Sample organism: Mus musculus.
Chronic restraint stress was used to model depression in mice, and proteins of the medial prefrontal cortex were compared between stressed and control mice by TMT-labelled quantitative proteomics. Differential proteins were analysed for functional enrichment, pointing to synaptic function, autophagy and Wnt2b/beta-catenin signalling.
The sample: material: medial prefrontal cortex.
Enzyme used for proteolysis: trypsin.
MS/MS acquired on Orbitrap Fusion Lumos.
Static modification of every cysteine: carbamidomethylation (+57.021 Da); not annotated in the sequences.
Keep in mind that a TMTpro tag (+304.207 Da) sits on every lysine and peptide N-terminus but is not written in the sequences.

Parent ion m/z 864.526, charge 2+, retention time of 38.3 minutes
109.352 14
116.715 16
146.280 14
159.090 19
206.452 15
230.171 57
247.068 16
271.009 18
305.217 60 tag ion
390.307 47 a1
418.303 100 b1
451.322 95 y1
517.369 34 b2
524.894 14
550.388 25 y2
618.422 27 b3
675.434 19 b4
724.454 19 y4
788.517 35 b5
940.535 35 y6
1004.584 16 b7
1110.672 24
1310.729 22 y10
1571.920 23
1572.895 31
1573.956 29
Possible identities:
* IVTGLSESSVK (confident)
Mods: only the fixed ones; Elemental formula: C64[13C]14H136N14[15N]4O24; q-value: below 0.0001; Protein: Armadillo repeat-containing protein 8 (Armc8, G3X920); Location: 389-399; Order taken from the database: S6-E7